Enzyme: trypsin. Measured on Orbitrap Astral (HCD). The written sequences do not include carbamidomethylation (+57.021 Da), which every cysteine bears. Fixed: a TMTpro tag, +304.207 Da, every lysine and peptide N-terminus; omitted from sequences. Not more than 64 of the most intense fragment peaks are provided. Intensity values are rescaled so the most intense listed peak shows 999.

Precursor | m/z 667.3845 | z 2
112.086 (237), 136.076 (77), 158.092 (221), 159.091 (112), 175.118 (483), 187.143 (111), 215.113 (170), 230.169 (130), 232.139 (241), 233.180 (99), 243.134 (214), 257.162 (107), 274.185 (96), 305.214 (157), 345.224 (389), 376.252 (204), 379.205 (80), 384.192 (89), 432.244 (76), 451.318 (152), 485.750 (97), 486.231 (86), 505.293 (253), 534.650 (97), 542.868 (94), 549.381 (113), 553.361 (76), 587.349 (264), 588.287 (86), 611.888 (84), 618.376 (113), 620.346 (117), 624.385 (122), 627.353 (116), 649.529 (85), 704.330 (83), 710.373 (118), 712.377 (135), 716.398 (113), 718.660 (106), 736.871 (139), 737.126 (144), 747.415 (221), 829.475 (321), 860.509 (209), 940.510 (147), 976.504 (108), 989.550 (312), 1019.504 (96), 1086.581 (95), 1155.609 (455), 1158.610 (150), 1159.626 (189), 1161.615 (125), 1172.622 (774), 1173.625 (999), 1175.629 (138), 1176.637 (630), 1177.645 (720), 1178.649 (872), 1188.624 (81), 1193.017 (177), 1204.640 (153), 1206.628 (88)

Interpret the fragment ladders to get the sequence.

The 2+ precursor ion, m/z 667.3845, has neutral mass 1332.754 Da.

With water plus a proton (19.018) as the starting point, the y ladder from the C-terminus reads:
y1 175.118: +156.100 = R
y2 232.139: +57.021 = G
y3 345.224: +113.085 = L/I
y5 587.349: +242.125 = a gap that could be E + L/I
y6 716.398: +129.049 = E
y7 829.475: +113.077 = L/I
Delta mass, final y ion to intact peptide (MH+): 504.29 = a gap that could be A + E, after taking off the terminal +304.21

b series read N-terminus first; origin at a proton (1.007):
b1 376.252: +375.245 = A with the terminal +304.21
b2 505.293: +129.041 = E
b3 618.376: +113.083 = L/I
b4 747.415: +129.039 = E
b5 860.509: +113.094 = L/I
b6 989.550: +129.041 = E
From the last b ion up to MH+ less water: 326.20 = a gap (residues unknown)

For the matched peptide, AELELELGR, the calculated mass is 1332.757 Da. The steps do not tell L from I, so the letters chosen there are not shown by the ladders.

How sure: 0.99
Fragment annotation: y1 at 175.118 | y3 at 345.224 | y7 at 829.475 | b6 at 989.550 | y5 at 587.349 | b2 at 505.293 | y2 at 232.139 | R-NH3 immonium at 112.086 | y1-NH3 at 158.092 | b4 at 747.415 | b5 at 860.509 | b1 at 376.252 | y2-NH3 at 215.113 | whole tag at 305.214 | y8-H2O at 940.510 | b3 at 618.376 | y6 at 716.398